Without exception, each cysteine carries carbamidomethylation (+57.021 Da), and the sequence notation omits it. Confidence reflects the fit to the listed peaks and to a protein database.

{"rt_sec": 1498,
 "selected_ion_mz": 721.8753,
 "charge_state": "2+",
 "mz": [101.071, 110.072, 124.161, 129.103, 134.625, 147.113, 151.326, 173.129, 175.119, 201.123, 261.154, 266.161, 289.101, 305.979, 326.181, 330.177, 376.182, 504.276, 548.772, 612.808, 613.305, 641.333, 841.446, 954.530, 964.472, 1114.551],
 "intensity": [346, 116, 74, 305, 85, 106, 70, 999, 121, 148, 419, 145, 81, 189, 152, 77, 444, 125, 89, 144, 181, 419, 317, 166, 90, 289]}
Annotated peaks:
147.113 → y_1 +K
261.154 → y_3 +GG
376.182 → y_4 +N[Deamidated]
504.276 → y_5 +K
641.333 → y_6 +H
841.446 → y_8 +TV
954.530 → y_9 +L
1114.551 → y_10 +C
201.123 → b_2 +SI
129.103 → y_1-H2O
548.772 → y_10-H2O++
612.808 → y_11-H2O++
613.305 → y_11-NH3++
173.129 → a_2
266.161 → internal HK
101.071 → imm. Q
110.072 → imm. H
Peptide candidates: {"SIQCLTVHKN[Deamidated]GGK": "very high"}
Chemical formula: C60H103N19O20S
Calculated mass: 1441.7347 Da
Mass error: +0.9 ppm
Backbone bonds with an ion: 9 of 12
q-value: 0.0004
Stretches of unproven order: S1-I2, T6-V7

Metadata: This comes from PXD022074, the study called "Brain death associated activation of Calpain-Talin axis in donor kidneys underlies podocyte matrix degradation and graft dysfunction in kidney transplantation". The specimen is from Homo sapiens. Sample conditions: run type: fraction series; material: kidney cortex biopsy, pooled; fraction: gel slice 12. Peptides were generated by digestion with trypsin. The instrument in this experiment was Q Exactive HF.